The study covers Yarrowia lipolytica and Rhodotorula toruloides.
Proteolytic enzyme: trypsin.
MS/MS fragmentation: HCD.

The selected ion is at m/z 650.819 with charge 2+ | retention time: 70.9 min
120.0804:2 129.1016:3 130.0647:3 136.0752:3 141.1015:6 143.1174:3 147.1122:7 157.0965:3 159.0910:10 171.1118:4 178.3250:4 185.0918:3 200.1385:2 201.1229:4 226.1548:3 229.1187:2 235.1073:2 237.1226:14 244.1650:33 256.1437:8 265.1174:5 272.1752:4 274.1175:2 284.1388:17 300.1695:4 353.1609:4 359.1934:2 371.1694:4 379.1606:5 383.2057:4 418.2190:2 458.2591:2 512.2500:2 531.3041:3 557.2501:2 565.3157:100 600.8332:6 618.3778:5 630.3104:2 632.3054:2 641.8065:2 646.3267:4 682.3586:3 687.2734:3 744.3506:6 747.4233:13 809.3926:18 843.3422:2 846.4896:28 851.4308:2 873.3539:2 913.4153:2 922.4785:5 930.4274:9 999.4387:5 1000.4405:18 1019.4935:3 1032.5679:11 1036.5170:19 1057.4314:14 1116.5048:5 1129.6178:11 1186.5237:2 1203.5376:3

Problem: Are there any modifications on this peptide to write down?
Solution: Nope.

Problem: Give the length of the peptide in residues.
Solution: 10 residues.

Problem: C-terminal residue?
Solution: That is arginine (R).

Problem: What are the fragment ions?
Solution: 418.2190 = y3 +GWR, 531.3041 = y4 +L, 646.3267 = y5 +D, 809.3926 = y6 +Y, 922.4785 = y7 +I, 1036.5170 = y8 +N, 265.1174 = b2 +TY, 379.1606 = b3 +N, 1019.4935 = y8-NH3, 237.1226 = a2, 641.8065 = prec-H2O²⁺, 136.0752 = immonium Y, 159.0910 = immonium W

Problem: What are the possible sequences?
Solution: TYNIYDLGWR, 99%
Probably co-isolated: VAPWVEGTSLLK (2+, m/z 650.37): 147.1122 = y1, 171.1118 = b2, 618.3778 = y6, 682.3586 = b6, 747.4233 = y7, 846.4896 = y8, 1032.5679 = y9, 1129.6178 = y10